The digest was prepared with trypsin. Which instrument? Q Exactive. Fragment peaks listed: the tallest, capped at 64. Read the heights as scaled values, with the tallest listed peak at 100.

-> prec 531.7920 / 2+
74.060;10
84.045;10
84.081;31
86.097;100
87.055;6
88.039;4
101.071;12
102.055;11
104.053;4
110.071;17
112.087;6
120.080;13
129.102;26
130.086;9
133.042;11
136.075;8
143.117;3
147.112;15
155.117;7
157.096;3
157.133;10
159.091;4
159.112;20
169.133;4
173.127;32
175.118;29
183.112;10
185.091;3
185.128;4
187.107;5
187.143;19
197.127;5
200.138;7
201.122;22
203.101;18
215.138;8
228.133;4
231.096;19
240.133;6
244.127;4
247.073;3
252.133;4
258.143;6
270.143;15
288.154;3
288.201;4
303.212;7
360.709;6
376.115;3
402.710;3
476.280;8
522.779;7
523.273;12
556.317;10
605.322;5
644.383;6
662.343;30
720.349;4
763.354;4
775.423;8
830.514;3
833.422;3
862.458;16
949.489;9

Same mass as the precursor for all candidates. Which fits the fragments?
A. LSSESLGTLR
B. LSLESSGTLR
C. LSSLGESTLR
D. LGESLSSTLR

C, peptide LSSLGESTLR. b and y ions that find a matching peak: 7 for A, 5 for B, 10 for C and 4 for D.

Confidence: 99%
Assignments:
| m/z | ion |
|---|---|
| 74.060 | imm T |
| 84.045 | imm E-18 |
| 86.097 | imm L/I |
| 102.055 | imm E |
| 112.087 | imm R-17 |
| 173.127 | a2 |
| 175.118 | y1 |
| 183.112 | b2-18 |
| 187.143 | int(TL-28) |
| 197.127 | int(TL-18) |
| 201.122 | b2 |
| 215.138 | int(TL) |
| 240.133 | int(SLG-18) |
| 258.143 | int(SLG) |
| 270.143 | b3-18 |
| 288.154 | b3 |
| 288.201 | y2 |
| 476.280 | y4 |
| 522.779 | prec-18(2+) |
| 523.273 | prec-17(2+) |
| 605.322 | y5 |
| 662.343 | y6 |
| 775.423 | y7 |
| 862.458 | y8 |
| 949.489 | y9 |